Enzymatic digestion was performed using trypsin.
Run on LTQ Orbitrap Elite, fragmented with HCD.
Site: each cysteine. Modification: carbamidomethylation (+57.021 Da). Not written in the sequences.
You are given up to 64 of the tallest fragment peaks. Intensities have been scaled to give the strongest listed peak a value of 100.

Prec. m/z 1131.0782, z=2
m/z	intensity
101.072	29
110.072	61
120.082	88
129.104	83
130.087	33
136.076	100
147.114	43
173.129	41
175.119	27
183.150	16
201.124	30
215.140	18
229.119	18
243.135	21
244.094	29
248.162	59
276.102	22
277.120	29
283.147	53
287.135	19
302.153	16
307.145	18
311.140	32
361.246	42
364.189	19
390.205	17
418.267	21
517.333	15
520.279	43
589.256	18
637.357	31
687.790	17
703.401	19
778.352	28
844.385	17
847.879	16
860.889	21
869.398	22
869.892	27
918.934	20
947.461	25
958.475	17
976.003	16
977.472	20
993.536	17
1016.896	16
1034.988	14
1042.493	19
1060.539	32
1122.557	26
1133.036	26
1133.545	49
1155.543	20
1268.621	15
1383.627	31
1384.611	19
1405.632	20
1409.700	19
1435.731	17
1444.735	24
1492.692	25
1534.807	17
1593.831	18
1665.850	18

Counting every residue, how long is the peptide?
Its length is 19 residues.

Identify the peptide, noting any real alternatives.
FYTGQATEKEIDQIFELTK
Match probability: 99%

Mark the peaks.
101.072 (Q immonium) | 120.082 (F immonium) | 129.104 (y1-H2O) | 130.087 (y1-NH3) | 136.076 (Y immonium) | 147.114 (y1) | 248.162 (y2) | 283.147 (a2) | 287.135 (internal-TGQ) | 311.140 (b2) | 361.246 (y3) | 390.205 (internal-IFE) | 637.357 (y5) | 976.003 (y17²⁺) | 993.536 (y8) | 1122.557 (parent-NH3²⁺) | 1155.543 (b10) | 1268.621 (b11) | 1593.831 (y13)
Apparently also in the isolation window: TVYVEHDIDGTHADTTVVEFVIEDGEVGLTK [z=3] - 201.124 (b2) | 364.189 (b3) | 418.267 (y4) | 517.333 (y5) | 703.401 (y7) | 844.385 (b7) | 1435.731 (y13) | 1534.807 (y14)